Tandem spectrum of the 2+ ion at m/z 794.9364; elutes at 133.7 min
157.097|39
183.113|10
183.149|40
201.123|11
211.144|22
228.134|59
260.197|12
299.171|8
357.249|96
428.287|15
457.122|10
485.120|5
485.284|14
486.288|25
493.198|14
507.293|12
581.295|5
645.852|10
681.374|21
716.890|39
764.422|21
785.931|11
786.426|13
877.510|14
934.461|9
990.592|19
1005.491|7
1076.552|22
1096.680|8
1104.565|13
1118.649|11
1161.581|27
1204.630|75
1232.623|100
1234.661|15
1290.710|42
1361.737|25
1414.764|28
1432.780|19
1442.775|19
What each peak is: -
Sequence: no peptide assigned

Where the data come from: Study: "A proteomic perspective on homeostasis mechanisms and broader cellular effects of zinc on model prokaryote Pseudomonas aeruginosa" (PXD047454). Sample organism: Pseudomonas aeruginosa PAO1. Sample conditions: material: cells; medium: M9 minimal medium; time: 16 h (mid-log phase). Digestion: trypsin. The instrument in this experiment was Q Exactive.